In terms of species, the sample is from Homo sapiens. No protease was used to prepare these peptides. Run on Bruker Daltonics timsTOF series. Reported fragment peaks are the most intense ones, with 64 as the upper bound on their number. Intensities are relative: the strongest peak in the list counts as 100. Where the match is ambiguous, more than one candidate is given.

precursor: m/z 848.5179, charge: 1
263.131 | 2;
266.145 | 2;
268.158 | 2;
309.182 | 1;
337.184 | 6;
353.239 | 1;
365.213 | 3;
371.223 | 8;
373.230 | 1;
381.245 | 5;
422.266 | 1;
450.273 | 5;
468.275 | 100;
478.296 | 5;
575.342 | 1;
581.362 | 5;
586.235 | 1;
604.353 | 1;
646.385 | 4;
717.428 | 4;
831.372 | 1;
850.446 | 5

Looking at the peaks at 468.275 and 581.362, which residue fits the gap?
Delta = 113.087; match: leucine or isoleucine (L/I) (residue mass 113.084).

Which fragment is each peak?
266.145: int. PPA
268.158: b3
337.184: int. PPAA
371.223: y4
381.245: b4
468.275: y5
478.296: b5
575.342: b6
581.362: y6
646.385: b7
717.428: b8

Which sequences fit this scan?
APVLPPAAL
Confidence: very strong, 98%
Other candidates: n/a